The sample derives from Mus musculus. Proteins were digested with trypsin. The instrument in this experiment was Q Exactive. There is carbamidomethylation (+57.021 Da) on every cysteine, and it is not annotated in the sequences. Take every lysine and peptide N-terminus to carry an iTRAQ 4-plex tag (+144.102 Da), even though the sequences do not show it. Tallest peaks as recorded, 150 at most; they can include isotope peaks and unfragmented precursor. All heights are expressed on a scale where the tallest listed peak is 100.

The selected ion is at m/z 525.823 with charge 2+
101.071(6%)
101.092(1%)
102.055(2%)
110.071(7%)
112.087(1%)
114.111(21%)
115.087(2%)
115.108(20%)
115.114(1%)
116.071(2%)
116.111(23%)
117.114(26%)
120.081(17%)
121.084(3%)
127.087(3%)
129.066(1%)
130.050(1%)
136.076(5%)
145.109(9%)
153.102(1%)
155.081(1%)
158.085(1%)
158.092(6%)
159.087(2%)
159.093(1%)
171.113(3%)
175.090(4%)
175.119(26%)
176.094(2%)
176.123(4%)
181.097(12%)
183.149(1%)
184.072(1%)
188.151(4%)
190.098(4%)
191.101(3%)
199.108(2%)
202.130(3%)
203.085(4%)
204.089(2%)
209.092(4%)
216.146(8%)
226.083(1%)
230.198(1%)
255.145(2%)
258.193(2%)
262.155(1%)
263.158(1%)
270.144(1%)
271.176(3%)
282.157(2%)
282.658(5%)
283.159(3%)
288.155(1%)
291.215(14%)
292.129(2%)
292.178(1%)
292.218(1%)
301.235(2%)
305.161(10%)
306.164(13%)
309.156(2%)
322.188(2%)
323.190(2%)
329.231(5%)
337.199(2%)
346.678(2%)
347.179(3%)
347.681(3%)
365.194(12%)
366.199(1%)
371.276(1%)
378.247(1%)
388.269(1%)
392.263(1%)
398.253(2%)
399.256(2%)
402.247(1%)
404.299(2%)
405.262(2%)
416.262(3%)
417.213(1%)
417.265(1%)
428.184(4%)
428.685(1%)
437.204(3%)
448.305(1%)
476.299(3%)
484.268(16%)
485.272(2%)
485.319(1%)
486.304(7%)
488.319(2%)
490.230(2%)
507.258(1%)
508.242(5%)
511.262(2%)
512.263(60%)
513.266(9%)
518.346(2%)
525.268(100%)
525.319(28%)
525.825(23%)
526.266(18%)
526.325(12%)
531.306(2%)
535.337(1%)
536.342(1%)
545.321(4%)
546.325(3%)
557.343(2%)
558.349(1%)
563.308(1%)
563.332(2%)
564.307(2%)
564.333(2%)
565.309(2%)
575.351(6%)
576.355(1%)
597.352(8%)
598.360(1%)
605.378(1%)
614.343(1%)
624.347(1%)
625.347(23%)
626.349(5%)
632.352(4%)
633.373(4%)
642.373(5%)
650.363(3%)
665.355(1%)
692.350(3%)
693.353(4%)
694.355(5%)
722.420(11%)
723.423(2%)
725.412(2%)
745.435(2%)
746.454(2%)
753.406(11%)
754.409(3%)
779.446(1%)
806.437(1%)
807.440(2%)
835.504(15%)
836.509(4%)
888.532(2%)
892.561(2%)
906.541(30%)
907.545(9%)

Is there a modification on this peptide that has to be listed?
None to report.

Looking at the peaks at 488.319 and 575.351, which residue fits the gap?
The match is serine (S): gap 87.032, residue mass 87.032.

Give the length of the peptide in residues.
It contains 8 residues.

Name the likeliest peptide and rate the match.
ALFSSLLR [99%]

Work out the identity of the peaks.
- 175.119: y1+
- 488.319: y4+
- 575.351: y5+
- 722.420: y6+
- 835.504: y7+
- 216.146: b1+
- 329.231: b2+
- 476.299: b3+
- 563.332: b4+
- 650.363: b5+
- 158.092: y1-NH3+
- 271.176: y2-NH3+
- 557.343: y5-H2O+
- 545.321: b4-H2O+
- 632.352: b5-H2O+
- 745.435: b6-H2O+
- 188.151: a1+
- 301.235: a2+
- 448.305: a3+
- 535.337: a4+
- 525.825: prec++
- 270.144: int SSL-H2O
- 288.155: int SSL
- 112.087: immonium R-NH3
- 120.081: immonium F
- 145.109: tag ion
- 114.111: reporter ion
- 115.108: reporter ion
- 115.114: reporter ion
- 116.111: reporter ion
- 117.114: reporter ion
- 121.084: immonium F 13C
- 176.123: y1+ 13C
- 526.325: prec++ 13C
- 546.325: b4-H2O+ 13C
- 558.349: y5-H2O+ 13C
- 564.333: b4+ 13C
- 576.355: y5+ 13C
- 723.423: y6+ 13C
- 836.509: y7+ 13C

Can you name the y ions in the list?
y1, y4, y5, y6 and y7.

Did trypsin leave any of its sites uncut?
Zero missed sites.

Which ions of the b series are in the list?
b1, b2, b3, b4 and b5.